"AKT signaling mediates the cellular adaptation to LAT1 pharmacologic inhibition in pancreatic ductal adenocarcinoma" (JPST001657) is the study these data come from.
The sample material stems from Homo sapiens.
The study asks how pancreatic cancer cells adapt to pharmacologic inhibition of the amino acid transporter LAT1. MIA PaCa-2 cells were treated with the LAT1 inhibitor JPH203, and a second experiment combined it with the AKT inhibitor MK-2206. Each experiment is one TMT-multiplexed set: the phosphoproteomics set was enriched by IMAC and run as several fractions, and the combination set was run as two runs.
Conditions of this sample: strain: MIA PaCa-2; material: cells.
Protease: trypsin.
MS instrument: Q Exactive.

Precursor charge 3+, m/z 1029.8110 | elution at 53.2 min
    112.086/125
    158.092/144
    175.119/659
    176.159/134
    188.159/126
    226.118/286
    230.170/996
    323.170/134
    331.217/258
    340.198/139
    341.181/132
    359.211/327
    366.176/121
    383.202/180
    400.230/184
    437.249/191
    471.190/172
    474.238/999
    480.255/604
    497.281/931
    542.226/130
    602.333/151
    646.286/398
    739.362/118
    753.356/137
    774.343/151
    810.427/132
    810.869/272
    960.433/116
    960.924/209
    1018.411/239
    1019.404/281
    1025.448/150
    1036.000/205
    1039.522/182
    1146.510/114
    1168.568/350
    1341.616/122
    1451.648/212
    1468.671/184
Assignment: (tmt)-EDGN(deam)EEDK(tmt)ENQGDETQGQQPPQR, 75%; alternatively (tmt)-EDGNEEDK(tmt)EN(deam)QGDETQGQQPPQR, 20%
From protein: Y-box-binding protein 1 (YBX1, P67809)
Matched peaks for the leading candidate: 175.119 is y1 | 400.230 is y3 | 497.281 is y4 | 810.427 is y7 | 1039.522 is y9 | 1168.568 is y10 | 1468.671 is y13 | 359.211 is b1 | 474.238 is b2 | 646.286 is b4 | 1019.404 is b7 | 753.356 is b9²⁺ | 960.433 is b13²⁺ | 158.092 is y1-NH3 | 383.202 is y3-NH3 | 480.255 is y4-NH3 | 1451.648 is y13-NH3 | 331.217 is a1 | 226.118 is internal QP | 323.170 is internal QPP | 602.333 is internal EDK(tmt) | 112.086 is imm R-NH3 | 230.170 is tag ion